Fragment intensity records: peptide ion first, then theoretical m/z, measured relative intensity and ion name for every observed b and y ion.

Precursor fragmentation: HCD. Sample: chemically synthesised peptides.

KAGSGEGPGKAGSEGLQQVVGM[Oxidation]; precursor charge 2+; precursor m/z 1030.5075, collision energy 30
166.0532,"0.126" y1
200.1394,"0.053" b2
223.0747,"0.301" y2
257.1608,"0.023" b3
322.1431,"0.250" y3
344.1928,"0.026" b4
401.2143,"0.024" b5
421.2115,"0.111" y4
530.2569,"0.226" b6
549.2701,"0.078" y5
587.2784,"0.119" b7
607.2940,"0.015" b14^2
635.8047,"0.013" b15^2
677.3287,"0.035" y6
684.3311,"0.033" b8
692.3468,"0.063" b16^2
741.3526,"0.076" b9
756.3761,"0.224" b17^2
820.4053,"0.686" b18^2
847.4342,"0.164" y8
869.4476,"0.199" b10
869.9396,"1.000" b19^2
902.4307,"0.020" y19^2
919.4738,"0.684" b20^2
930.9415,"0.020" y20^2
940.4847,"0.094" b11
947.9845,"0.162" b21^2
966.4600,"0.127" y21^2
976.4768,"0.013" y9
997.5061,"0.059" b12
1084.5382,"0.037" b13
1120.5303,"0.015" y11
1191.5674,"0.018" y12
1213.5808,"0.069" b14
1270.6022,"0.026" b15
1383.6863,"0.066" b16
1511.7449,"0.025" b17

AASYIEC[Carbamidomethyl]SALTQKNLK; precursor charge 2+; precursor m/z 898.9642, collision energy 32
143.0815,"0.175" b2
147.1128,"0.233" y1
230.1135,"0.428" b3
260.1969,"0.109" y2
374.2398,"0.244" y3
393.1768,"0.388" b4
502.3347,"0.250" y4
506.2609,"0.096" b5
581.8161,"0.118" y10^2
630.3933,"0.095" y5
635.3035,"0.121" b6
646.3373,"0.176" y11^2
702.8794,"0.291" y12^2
731.4410,"0.390" y6
784.4111,"0.199" y13^2
827.9271,"0.302" y14^2
844.5251,"0.233" y7
915.5622,"0.254" y8
1002.5942,"0.482" y9
1162.6249,"0.638" y10
1291.6675,"1.000" y11
1404.7516,"0.414" y12

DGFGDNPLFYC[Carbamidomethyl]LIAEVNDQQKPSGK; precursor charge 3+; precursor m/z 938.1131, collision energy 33
147.1128,"0.038" y1
173.0557,"0.081" b2
204.1343,"0.097" y2
291.1663,"0.108" y3
320.1241,"0.292" b3
377.1456,"0.141" b4
388.2191,"1.000" y4
492.1725,"0.150" b5
501.2542,"0.024" y9^2
516.3140,"0.304" y5
550.7884,"0.057" y10^2
606.2155,"0.034" b6
615.3097,"0.049" y11^2
644.3726,"0.079" y6
650.8282,"0.057" y12^2
763.9123,"0.028" y14^2
772.4312,"0.146" y7
816.3522,"0.042" b8
843.9276,"0.066" y15^2
887.4581,"0.114" y8
925.4593,"0.107" y16^2
963.4207,"0.056" b9
998.9935,"0.079" y17^2
1001.5010,"0.370" y9
1055.5355,"0.024" y18^2
1100.5695,"0.228" y10
1104.0619,"0.129" y19^2
1126.4840,"0.030" b10
1229.6121,"0.241" y11
1300.6492,"0.569" y12
1413.7333,"0.242" y13
1526.8173,"0.092" y14
1686.8479,"0.084" y15
1849.9113,"0.051" y16

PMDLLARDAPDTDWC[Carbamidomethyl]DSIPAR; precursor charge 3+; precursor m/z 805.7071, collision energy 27
175.1190,"0.159" y1
229.1005,"0.303" b2
246.1561,"0.059" y2
343.2088,"1.000" y3
344.1275,"0.589" b3
409.6949,"0.115" y7^2
456.2929,"0.134" y4
456.7340,"0.112" b8^2
457.2115,"0.266" b4
492.2526,"0.142" b9^2
502.7346,"0.156" y8^2
543.3250,"0.524" y5
570.2956,"0.110" b5
598.2924,"0.216" b11^2
610.7719,"0.045" y10^2
641.3327,"0.061" b6
648.8163,"0.081" b12^2
658.3519,"0.820" y6
706.3297,"0.565" b13^2
716.8117,"0.329" y12^2
799.3694,"0.177" b14^2
818.3825,"0.908" y7
879.3847,"0.057" b15^2
887.8943,"0.096" y15^2
912.4608,"0.132" b8
923.4128,"0.522" y16^2
936.8982,"0.078" b16^2
979.9549,"0.386" y17^2
983.4979,"0.550" b9
1004.4619,"0.401" y8
1036.4969,"0.298" y18^2
1085.4827,"0.137" b19^2
1094.0104,"0.899" y19^2
1119.4888,"0.183" y9
1159.5306,"0.441" y20^2
1195.5776,"0.129" b11
1220.5365,"0.170" y10
1296.6252,"0.082" b12
1411.6522,"0.329" b13
1597.7316,"0.060" b14

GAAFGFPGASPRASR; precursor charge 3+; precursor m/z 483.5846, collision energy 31
129.0659,"0.129" b2
175.1190,"0.037" y1
200.1030,"0.140" b3
293.6746,"0.003" y5^2
333.1881,"0.003" y3
337.1906,"0.005" y6^2
347.1714,"0.005" b4
401.2199,"0.035" y8^2
404.1928,"0.012" b5
449.7463,"0.818" y9^2
523.2805,"0.164" y10^2
551.7913,"1.000" y11^2
586.3420,"0.005" y5
625.3254,"0.468" y12^2
660.8440,"0.165" y13^2
673.3740,"0.005" y6
801.4326,"0.010" y8
898.4854,"0.027" y9

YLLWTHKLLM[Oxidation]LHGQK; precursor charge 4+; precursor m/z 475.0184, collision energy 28
147.1128,"0.128" y1
275.1714,"0.017" y2
277.1547,"0.199" b2
332.1928,"0.036" y3
407.5692,"0.023" y10^3
407.7159,"0.021" b6^2
421.7313,"0.023" y7^2
441.2518,"0.067" y11^3
469.2518,"0.034" y4
476.9406,"0.011" b11^3
478.2733,"0.026" y8^2
503.2783,"0.264" y12^3
540.9730,"1.000" y13^3
541.6340,"0.370" b13^3
542.3208,"0.050" y9^2
578.6676,"0.246" y14^3
582.3358,"0.038" y5
610.8502,"0.171" y10^2
661.3741,"0.462" y11^2
729.3712,"0.041" y6
754.4138,"0.246" y12^2
810.9557,"0.029" y13^2
842.4553,"0.028" y7
955.5394,"0.033" y8
1083.6343,"0.018" y9